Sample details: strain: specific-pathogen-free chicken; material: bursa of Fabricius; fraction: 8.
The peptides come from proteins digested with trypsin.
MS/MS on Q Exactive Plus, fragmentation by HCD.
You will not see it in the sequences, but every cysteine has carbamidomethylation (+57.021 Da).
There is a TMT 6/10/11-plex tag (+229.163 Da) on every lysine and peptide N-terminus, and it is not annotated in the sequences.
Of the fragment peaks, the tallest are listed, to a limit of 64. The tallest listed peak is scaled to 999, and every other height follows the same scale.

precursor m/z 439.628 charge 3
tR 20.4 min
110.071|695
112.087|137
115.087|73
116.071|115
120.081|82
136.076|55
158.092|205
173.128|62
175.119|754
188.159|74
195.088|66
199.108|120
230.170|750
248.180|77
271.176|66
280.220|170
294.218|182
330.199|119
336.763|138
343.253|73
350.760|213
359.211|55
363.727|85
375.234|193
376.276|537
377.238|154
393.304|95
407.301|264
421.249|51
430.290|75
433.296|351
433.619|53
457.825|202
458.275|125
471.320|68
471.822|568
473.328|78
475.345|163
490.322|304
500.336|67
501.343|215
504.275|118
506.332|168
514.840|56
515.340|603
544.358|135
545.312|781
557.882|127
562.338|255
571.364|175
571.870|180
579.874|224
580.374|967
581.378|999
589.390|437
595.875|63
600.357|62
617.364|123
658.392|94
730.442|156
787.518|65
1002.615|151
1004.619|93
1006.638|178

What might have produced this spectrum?
KLLESLR [0.99]

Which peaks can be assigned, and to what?
y1 = 175.119, cleaved tag = 230.170, b5++ = 515.340, b4++ = 471.822, b3++ = 407.301, b2++ = 350.760, y1-NH3 = 158.092, y3 = 375.234, b1++ = 294.218, b5-H2O++ = 506.332, y6 = 730.442, immonium R-NH3 = 112.087, y5 = 617.364, y4 = 504.275, y2-NH3 = 271.176, parent-H2O+++ = 433.619

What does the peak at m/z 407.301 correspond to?
What appears at m/z 407.301 is b3++, namely the first 3 residues (KLL), charge 2+.